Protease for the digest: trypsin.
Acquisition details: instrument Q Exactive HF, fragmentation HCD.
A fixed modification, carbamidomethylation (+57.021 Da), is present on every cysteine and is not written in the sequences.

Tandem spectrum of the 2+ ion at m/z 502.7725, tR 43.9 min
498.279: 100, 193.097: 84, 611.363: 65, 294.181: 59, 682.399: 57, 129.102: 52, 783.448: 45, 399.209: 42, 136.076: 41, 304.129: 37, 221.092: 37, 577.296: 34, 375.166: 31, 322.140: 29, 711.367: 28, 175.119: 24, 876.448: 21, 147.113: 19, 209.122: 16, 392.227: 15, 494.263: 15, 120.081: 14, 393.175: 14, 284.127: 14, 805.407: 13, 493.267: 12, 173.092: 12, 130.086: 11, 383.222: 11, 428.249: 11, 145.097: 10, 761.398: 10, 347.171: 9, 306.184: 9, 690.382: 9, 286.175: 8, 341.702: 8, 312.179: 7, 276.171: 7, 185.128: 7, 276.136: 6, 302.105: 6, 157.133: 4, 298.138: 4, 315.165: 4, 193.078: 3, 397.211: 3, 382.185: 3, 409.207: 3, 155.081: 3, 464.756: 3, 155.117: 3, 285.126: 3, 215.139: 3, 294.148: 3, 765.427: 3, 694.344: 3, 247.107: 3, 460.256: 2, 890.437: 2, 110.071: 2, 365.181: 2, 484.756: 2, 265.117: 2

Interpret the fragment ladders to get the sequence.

For precursor m/z 502.7725 and charge 2+: neutral mass 1003.530 Da.

y ions, from the C-terminus, starting at water plus a proton (19.018):
y1 147.113: +128.095 = K
y2 294.181: +147.068 = F
y3 409.207: +115.026 = D
y5 577.296: +168.089 = a gap (could be A + P, in either order)
y6 690.382: +113.086 = L/I
y7 805.407: +115.025 = D
y8 876.448: +71.041 = A
Intact peptide (MH+) less the final y ion: 128.09 = K

b ladder as read from the N-terminus, with a proton (1.007) as the base:
b 315.165: +314.158 = a gap (could be K + W, or Q + W, in either order)
b 428.249: +113.084 = L/I
b 711.367: +283.118 = a gap (could be P + W, in either order)
From the end of the b ladder to the whole peptide (MH+, less water): 275.16 = a gap (could be F + K, in either order)

That gives KADL{168.089}DFK; these steps do not settle the rest. Mass does not tell L from I, so L stands for either.

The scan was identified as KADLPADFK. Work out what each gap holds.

168.089 = PA (calculated 168.090)
The peptide's calculated mass is 1003.534 Da.

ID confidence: 99%
Annotation:
294.181 → y2
129.102 → y1-H2O
577.296 → y5
711.367 → b7
876.448 → y8
147.113 → y1
494.263 → p-NH3^2
120.081 → Imm-F
805.407 → y7
130.086 → y1-NH3
428.249 → b4
690.382 → y6
276.171 → y2-H2O
298.138 → b3-NH3
315.165 → b3
397.211 → int(ADLP)
409.207 → y3
694.344 → b7-NH3